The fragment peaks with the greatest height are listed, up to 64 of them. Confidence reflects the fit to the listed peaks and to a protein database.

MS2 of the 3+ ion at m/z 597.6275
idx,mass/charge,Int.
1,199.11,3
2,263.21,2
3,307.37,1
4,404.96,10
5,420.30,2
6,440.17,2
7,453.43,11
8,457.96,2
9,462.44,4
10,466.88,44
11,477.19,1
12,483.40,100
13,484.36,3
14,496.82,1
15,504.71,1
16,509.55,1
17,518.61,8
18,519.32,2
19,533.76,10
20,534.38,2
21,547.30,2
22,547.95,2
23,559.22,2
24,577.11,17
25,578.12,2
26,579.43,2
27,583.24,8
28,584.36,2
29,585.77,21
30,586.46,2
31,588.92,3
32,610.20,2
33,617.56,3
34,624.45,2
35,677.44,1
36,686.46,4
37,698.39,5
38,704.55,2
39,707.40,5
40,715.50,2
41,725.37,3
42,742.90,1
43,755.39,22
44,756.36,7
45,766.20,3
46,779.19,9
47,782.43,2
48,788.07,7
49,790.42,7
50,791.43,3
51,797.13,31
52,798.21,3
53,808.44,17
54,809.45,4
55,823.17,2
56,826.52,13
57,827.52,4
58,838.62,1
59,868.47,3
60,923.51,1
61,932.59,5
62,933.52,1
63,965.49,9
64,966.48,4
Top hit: VVYDFTTPLGDYLC[Carbamidomethyl]K
Probability: 99%
Theoretical neutral mass: 1789.8597 Da
Precursor mass error: +0.6 ppm
Bonds covered: 10 of 14
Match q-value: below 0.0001
Observed mass: 1789.861 Da
Identified fragments: 199.11 [b2], 404.96 [b7-H2O^2+], 420.30 [y3], 453.43 [b8-H2O^2+], 462.44 [b8^2+], 483.40 [y8^2+], 533.76 [y9^2+], 583.24 [y4], 624.45 [b5], 686.46 [b12^2+], 698.39 [y5], 707.40 [b6-H2O], 725.37 [b6], 755.39 [y6], 756.36 [y6 iso1], 797.13 [y13^2+], 808.44 [b7-H2O], 809.45 [b7-H2O iso1], 823.17 [b14^2+], 826.52 [b7], 827.52 [b7 iso1], 868.47 [y7], 923.51 [b8], 965.49 [y8], 966.48 [y8 iso1]

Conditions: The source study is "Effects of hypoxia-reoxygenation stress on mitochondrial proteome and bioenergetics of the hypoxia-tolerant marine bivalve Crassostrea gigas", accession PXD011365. The sample was sourced from Magallana gigas. Sample conditions: material: gill mitochondria; extract: phosphoprotein-enriched mitochondrial proteins. Protein cleavage by trypsin. Peptides were fragmented with CID. Fragment tolerance: 0.5 m/z.